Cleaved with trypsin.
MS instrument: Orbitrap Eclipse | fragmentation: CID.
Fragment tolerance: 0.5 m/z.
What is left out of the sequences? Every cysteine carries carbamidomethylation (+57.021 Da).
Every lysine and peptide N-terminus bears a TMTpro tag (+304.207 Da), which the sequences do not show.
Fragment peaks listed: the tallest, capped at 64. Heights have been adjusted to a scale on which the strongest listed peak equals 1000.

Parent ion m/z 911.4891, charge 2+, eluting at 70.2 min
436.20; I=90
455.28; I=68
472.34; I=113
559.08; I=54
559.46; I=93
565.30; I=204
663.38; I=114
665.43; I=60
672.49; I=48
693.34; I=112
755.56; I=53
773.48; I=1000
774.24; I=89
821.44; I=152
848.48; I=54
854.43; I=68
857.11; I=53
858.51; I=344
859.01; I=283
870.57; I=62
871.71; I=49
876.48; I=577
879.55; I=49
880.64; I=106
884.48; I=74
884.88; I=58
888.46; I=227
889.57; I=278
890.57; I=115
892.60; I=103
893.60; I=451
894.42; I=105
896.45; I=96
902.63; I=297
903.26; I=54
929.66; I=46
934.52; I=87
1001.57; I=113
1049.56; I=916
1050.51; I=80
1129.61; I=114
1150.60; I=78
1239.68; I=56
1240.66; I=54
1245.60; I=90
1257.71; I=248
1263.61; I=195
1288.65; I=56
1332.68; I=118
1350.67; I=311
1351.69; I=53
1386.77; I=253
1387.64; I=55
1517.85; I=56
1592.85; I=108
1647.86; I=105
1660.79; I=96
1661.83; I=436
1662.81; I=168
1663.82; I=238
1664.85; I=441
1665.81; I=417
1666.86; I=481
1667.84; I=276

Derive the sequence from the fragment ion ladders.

The precursor at m/z 911.4891 with charge 2+ has a neutral mass of 1820.964 Da.

y-ion series, C-terminus onward, starting at 19.018 (water plus a proton):
y? 472.34: +453.32 = a gap that this step does not resolve
y? 559.46: +87.12 = S
y? 672.49: +113.03 = L/I
y? 773.48: +100.99 = T
y? 888.46: +114.98 = D
y? 1001.57: +113.11 = L/I
y? 1129.61: +128.04 = Q
y? 1257.71: +128.10 = Q
y? 1386.77: +129.06 = E
Spacing between the final y ion and MH+: 435.20 = M with the terminal +304.21

b ladder as read from the N-terminus, with a proton (1.007) as the base:
b1 436.20: +435.19 = M with the terminal +304.21
b2 565.30: +129.10 = E
b3 693.34: +128.04 = Q
b4 821.44: +128.10 = Q
b5 934.52: +113.08 = L/I
b6 1049.56: +115.04 = D
b7 1150.60: +101.04 = T
b8 1263.61: +113.01 = L/I
b9 1350.67: +87.06 = S
b? 1647.86: +297.19 = a gap that fits C(+57.02) + H (order open)
Gap from the last b ion to MH+ - H2O: 156.10 = R

Together the steps give MEQQLDTLS{297.19}R, with each open stretch written as its mass. Any L could be I.

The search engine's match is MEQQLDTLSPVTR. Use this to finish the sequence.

297.19 = PVT (calculated 297.169)
Its calculated mass is 1820.963 Da, and the precursor gives 1820.964.

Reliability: confident
Matched peaks: 436.20 b1; 455.28 y4-NH3; 472.34 y4; 559.46 y5; 565.30 b2; 665.43 a3; 672.49 y6; 693.34 b3; 755.56 y7-H2O; 773.48 y7; 821.44 b4; 870.57 y8-H2O; 888.46 y8; 902.63 prec-H2O^2; 934.52 b5; 1001.57 y9; 1049.56 b6; 1050.51 b6+i; 1129.61 y10; 1150.60 b7; 1239.68 y11-H2O; 1245.60 b8-H2O; 1257.71 y11; 1263.61 b8; 1332.68 b9-H2O; 1350.67 b9; 1351.69 b9+i; 1386.77 y12; 1387.64 y12+i; 1647.86 b12